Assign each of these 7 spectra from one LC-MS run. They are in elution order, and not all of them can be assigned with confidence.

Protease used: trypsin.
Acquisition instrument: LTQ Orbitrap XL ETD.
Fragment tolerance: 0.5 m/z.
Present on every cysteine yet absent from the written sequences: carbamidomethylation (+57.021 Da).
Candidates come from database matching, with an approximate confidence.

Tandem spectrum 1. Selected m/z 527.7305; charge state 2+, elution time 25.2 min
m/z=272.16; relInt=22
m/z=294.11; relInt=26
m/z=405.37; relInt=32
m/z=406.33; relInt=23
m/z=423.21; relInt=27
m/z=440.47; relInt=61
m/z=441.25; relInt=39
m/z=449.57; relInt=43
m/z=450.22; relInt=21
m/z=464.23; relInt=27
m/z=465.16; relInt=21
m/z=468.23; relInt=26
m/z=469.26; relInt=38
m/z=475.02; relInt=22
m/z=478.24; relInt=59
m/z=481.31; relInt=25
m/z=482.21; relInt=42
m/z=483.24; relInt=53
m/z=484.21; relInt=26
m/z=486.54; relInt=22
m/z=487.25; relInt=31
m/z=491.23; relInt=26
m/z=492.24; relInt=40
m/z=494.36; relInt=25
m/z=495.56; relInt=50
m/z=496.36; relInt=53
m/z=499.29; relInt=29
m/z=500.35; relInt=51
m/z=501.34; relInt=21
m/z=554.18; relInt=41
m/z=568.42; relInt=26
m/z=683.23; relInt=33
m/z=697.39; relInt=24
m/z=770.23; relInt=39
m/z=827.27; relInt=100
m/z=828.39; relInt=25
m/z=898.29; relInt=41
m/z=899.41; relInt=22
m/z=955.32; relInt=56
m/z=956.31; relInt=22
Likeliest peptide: VGAGSEMEM[+15.9949]K
ID confidence: 0.98
Other contenders: n/a
Elemental formula: C41H71N11O17S2; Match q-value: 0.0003; Neutral mass: 1053.446 Da
Fragment annotation: 827.27 is y7 | 478.24 is y9²⁺ | 955.32 is y9 | 449.57 is y8²⁺ | 554.18 is y4 | 898.29 is y8 | 770.23 is y6 | 683.23 is y5 | 423.21 is y3 | 294.11 is y2 | 828.39 is y7+i | 899.41 is y8+i | 956.31 is y9+i

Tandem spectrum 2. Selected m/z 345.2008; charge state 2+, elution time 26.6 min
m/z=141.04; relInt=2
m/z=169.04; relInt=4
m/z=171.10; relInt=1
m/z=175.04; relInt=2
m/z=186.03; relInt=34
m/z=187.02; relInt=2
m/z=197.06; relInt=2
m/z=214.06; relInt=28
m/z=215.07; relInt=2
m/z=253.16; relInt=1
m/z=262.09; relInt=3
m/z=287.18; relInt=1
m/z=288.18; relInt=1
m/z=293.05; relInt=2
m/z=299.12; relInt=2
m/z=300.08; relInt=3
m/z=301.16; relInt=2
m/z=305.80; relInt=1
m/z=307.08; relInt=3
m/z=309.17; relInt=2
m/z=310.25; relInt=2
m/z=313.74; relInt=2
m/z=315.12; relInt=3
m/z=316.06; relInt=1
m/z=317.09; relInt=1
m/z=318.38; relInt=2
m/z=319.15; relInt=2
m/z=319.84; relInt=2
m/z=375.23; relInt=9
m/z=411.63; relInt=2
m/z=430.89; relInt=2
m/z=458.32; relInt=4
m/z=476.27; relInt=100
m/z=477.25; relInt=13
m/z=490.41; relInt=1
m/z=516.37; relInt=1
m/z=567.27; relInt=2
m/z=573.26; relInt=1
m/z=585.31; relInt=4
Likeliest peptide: GVGTVTR
ID confidence: 0.25
Other contenders: SVAGLSR, 0.10
More than one peptide fits the precursor and some of the fragments.
Neutral mass: 688.387 Da
Fragment annotation, taking the likeliest candidate: 476.27 is y4 | 186.03 is a3 | 214.06 is b3 | 477.25 is y4+i | 375.23 is y3 | 458.32 is y4-H2O | 315.12 is b4 | 175.04 is y1

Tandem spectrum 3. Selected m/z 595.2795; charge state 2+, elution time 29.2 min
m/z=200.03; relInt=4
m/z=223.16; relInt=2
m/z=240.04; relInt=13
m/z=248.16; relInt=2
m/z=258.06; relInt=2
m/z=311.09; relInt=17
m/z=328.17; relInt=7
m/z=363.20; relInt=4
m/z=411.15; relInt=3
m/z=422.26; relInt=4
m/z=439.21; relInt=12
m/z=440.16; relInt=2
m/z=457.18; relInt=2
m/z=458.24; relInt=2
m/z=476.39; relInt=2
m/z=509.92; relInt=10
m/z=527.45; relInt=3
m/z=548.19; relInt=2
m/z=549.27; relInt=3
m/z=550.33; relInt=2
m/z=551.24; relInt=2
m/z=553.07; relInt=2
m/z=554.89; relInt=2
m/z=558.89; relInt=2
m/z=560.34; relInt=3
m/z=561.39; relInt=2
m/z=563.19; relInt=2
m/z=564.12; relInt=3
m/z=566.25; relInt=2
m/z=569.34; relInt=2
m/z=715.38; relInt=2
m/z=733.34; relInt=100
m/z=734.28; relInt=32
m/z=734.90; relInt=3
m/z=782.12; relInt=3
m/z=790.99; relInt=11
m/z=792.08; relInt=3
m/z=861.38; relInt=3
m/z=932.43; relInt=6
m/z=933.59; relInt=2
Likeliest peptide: EQAQPCLDTK
ID confidence: 0.99
Other contenders: n/a
Elemental formula: C48H80N14O19S; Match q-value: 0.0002; Neutral mass: 1188.544 Da
Fragment annotation: 733.34 is y6 | 734.28 is y6+i | 311.09 is b3-H2O | 240.04 is b2-H2O | 439.21 is b4-H2O | 932.43 is y8 | 363.20 is y3 | 861.38 is y7 | 933.59 is y8+i | 715.38 is y6-H2O | 258.06 is b2 | 248.16 is y2

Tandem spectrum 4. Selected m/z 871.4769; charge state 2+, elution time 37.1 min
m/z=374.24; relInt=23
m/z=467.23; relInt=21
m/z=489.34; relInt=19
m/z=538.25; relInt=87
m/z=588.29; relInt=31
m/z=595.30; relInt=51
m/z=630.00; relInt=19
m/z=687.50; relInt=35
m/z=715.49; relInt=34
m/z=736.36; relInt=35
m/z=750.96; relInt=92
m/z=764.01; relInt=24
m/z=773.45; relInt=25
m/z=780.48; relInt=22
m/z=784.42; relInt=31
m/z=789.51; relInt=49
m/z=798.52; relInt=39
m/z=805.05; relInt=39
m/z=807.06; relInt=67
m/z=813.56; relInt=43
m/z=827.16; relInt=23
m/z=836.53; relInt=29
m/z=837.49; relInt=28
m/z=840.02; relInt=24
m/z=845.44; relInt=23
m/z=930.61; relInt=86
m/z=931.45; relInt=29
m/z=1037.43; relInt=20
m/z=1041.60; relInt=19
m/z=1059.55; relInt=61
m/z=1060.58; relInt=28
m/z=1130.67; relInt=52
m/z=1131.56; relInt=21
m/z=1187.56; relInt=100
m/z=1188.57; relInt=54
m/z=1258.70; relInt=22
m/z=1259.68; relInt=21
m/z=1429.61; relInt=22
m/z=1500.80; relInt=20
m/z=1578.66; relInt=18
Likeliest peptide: QIAGNAGAEGSVVVDKVK
ID confidence: 0.99
Other contenders: n/a
Elemental formula: C74H128N22O26; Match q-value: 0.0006; Neutral mass: 1740.939 Da
Fragment annotation: 1187.56 is y12 | 750.96 is y16²⁺ | 538.25 is b6-NH3 | 930.61 is y9 | 1059.55 is y10 | 1188.57 is y12+i | 1130.67 is y11 | 595.30 is b7-NH3 | 798.52 is b17²⁺ or y17-H2O²⁺ | 687.50 is y6 | 715.49 is y15²⁺ | 588.29 is y5 | 931.45 is y9+i | 1060.58 is y10+i | 374.24 is y3 | 1258.70 is y13 | 1429.61 is y15 | 1131.56 is y11+i | 467.23 is b5-NH3 | 1259.68 is y13+i | 1500.80 is y16 | 1037.43 is b12-H2O | 1041.60 is y10-H2O | 630.00 is y13²⁺ | 489.34 is y4 | 1578.66 is b17-NH3

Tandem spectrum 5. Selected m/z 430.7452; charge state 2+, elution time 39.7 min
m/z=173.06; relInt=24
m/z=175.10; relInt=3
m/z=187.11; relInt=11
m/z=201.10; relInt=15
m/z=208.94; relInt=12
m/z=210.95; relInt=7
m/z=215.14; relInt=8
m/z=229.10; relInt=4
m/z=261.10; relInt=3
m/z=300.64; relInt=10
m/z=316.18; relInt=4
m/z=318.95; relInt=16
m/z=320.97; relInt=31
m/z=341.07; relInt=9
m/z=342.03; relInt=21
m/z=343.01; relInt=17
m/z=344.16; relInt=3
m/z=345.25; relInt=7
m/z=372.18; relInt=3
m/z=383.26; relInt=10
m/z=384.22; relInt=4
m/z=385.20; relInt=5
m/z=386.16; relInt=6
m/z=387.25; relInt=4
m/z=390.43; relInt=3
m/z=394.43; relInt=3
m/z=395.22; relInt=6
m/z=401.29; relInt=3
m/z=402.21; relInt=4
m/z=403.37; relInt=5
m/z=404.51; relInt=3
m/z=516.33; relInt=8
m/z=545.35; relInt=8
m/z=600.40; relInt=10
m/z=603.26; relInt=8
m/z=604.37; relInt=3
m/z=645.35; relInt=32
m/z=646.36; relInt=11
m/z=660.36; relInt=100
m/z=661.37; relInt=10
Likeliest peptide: no reliable match
Neutral mass: 859.476 Da

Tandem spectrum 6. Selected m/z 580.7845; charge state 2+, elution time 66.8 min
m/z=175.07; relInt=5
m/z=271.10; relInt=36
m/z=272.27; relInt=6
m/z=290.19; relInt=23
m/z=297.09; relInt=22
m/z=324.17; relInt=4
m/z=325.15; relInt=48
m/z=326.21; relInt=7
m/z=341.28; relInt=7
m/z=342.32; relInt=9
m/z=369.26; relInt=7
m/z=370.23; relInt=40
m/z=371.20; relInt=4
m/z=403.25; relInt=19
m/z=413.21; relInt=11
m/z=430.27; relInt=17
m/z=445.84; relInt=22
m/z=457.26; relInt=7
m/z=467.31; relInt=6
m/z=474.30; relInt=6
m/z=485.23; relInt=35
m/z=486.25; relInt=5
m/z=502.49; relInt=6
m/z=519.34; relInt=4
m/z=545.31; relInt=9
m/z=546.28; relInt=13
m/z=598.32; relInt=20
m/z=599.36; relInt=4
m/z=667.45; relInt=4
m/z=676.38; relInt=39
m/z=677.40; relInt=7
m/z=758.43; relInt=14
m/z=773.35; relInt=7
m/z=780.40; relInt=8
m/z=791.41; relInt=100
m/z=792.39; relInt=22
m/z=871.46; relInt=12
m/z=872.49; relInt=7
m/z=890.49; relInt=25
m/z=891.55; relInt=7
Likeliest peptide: [+42.0106]-MPTIDALSDR
ID confidence: 0.30
Other contenders: n/a
Neutral mass: 1159.554 Da
Fragment annotation: 676.38 is y6 | 271.10 is b2 | 485.23 is b4 | 890.49 is y8 | 290.19 is y2 | 445.84 is y8²⁺ | 871.46 is b8 | 891.55 is y8+i | 677.40 is y6+i | 457.26 is a4 | 467.31 is b4-H2O | 486.25 is b4+i | 175.07 is y1

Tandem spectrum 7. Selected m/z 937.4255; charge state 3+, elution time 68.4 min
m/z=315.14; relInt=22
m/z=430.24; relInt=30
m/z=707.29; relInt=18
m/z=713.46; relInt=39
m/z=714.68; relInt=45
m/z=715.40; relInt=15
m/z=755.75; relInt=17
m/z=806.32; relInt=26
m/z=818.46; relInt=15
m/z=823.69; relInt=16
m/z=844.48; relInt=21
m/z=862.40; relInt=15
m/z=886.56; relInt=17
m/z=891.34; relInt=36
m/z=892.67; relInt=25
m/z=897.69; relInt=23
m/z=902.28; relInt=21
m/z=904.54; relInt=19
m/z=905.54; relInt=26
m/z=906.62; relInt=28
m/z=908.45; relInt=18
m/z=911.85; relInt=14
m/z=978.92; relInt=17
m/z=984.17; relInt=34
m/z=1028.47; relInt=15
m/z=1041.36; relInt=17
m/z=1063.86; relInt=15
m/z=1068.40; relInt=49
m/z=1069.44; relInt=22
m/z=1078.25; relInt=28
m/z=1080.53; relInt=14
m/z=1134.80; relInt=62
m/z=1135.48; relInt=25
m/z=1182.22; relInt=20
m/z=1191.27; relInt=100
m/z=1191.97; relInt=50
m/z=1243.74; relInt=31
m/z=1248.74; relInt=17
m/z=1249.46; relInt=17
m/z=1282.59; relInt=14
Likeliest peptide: SGTGSFGFNASTGEYGDM[+15.9949]IAMGILDPAK
ID confidence: 0.90
Other contenders: n/a
Elemental formula: C121H184N30O43S2; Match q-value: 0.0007; Neutral mass: 2809.255 Da
Fragment annotation: 1191.27 is b24²⁺ | 1134.80 is b23²⁺ | 713.46 is y7 | 984.17 is b20²⁺ | 430.24 is y4 | 1078.25 is b22²⁺ | 315.14 is y3 | 844.48 is y8 | 1182.22 is b24-H2O²⁺ | 908.45 is b10-H2O | 755.75 is y14²⁺ | 1248.74 is b25²⁺ | 978.92 is y19²⁺ | 1028.47 is y10 | 818.46 is b17²⁺ | 1282.59 is b14-H2O